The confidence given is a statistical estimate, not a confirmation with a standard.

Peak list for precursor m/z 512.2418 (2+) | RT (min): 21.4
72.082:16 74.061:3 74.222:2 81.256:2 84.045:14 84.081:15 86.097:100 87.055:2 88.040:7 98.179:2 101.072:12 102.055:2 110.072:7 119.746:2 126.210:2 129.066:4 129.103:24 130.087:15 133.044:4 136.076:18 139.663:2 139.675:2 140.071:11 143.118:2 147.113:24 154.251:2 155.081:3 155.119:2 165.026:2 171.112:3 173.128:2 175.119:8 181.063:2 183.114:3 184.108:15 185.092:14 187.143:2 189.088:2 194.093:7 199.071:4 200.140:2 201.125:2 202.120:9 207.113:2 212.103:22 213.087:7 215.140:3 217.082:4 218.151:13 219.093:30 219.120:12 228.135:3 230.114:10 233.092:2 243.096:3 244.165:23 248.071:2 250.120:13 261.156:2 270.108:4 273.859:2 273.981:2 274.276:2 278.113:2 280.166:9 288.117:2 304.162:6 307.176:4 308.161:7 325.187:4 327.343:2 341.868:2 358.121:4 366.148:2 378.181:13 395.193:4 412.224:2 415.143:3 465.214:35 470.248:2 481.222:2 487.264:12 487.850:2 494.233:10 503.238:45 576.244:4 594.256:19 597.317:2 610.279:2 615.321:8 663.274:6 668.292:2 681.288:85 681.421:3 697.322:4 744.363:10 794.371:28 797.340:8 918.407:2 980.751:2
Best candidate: QTISESC[+57.0215]AK
Certainty: almost certain
Elemental formula: C40H70N12O17S; Intensity explained: 60%; Bond coverage: 7 of 8
Peak labels:
ion	m/z
imm. L/I	86.10
y6	681.29
precursor-18^2	503.24
y4	465.21
y7	794.37
y1	147.11
y1-18	129.10
b2-18	212.10
y5	594.26
imm. K-17	84.08
y1-17	130.09
imm. E-18	84.05
y2	218.15
y3	378.18
a1	101.07
b2	230.11
a2	202.12
b2-17	213.09
y6-18	663.27
b3-18	325.19
imm. C(cam)	133.04
y5-18	576.24
internal-SE	217.08
internal-SE-18	199.07
imm. T	74.06
internal-TI	215.14
imm. E	102.06
y2-17	201.13
y2-18	200.14
internal-SE-28	189.09
b4-18	412.22
internal-TI-28	187.14
internal-SC[+57.0215]	248.07

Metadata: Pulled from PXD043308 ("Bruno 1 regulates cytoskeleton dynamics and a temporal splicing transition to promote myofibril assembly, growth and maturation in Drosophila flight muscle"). Sample source (organism): Drosophila melanogaster. Recorded for this sample: material: flight muscle. Proteins were subjected to digestion with trypsin. Fragment spectra were generated by HCD and measured on Q Exactive HF.